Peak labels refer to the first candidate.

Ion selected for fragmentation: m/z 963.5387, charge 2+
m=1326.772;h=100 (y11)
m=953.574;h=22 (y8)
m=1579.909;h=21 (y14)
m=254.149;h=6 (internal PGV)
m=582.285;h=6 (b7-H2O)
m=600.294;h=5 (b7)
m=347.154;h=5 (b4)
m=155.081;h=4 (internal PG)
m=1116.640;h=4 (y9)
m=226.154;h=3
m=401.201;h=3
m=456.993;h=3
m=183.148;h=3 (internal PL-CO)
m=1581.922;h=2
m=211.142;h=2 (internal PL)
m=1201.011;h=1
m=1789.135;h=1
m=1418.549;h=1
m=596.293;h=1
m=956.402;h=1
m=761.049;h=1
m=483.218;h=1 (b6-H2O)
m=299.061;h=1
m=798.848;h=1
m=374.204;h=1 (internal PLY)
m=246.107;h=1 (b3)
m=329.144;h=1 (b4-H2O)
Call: SSATPGVPLYPLQLDVIR
Estimated probability: 90%
Modifications: none
Calculated monoisotopic mass: 1925.0622 Da
Precursor error: +0.3 ppm
Intensity explained: 90%
Cleavages seen: 5 of 17
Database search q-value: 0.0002
Order not shown by the fragments: S1-A3, P5-V7, P8-L9, P11-R18

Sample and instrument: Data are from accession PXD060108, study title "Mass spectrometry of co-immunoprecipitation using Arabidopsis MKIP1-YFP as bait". Organism of origin: Arabidopsis thaliana. Sample conditions: strain: Col-0; extract: anti-YFP co-immunoprecipitate. The sample was digested using trypsin. Acquired on Q Exactive. Charge deconvolution was applied to those fragments whose charge was readable.